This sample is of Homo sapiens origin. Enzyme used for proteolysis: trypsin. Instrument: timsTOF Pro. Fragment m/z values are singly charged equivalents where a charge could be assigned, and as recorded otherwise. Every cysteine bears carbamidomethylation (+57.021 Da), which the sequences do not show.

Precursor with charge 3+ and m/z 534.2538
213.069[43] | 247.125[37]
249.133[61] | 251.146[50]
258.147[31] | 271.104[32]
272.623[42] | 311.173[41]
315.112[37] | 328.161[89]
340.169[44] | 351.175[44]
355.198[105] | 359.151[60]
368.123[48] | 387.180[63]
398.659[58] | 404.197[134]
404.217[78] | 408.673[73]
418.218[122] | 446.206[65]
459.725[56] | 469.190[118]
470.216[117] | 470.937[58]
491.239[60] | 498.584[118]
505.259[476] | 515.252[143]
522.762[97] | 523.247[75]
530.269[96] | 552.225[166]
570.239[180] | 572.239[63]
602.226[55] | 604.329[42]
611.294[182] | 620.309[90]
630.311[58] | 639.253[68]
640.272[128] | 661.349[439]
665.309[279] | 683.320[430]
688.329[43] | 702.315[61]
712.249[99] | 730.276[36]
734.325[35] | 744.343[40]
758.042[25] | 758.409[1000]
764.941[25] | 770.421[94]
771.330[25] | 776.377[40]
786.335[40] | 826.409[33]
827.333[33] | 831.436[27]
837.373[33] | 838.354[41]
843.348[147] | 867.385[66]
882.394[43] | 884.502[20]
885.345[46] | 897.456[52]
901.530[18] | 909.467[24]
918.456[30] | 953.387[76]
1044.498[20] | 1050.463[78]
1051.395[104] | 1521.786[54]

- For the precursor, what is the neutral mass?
  Take the m/z, subtract 1.00728, multiply what remains by 3, and you get 1599.740 Da.

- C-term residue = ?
  Lysine, i.e. K.

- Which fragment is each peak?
  404.22: y4 | 505.26: y5 | 604.33: y6 | 661.35: y7 | 758.41: y8 | 459.73: y9^2+ | 469.19: b4 | 570.24: b5 | 683.32: b6 | 843.35: b7 | 552.23: b5-18 | 665.31: b6-18 | 258.15: int. GVT | 315.11: int. CPG | 355.20: int. PGVT

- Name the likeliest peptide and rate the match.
  AMHETLCPGVTDAAK
Chance of being right: 99%

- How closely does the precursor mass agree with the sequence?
  +0.7 ppm, based on a calculated m/z of 534.2534.

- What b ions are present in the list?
  b4, b5, b6 and b7.

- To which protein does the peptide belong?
  Collagen alpha-3(VI) chain (COL6A3, P12111), residues 1819 to 1833.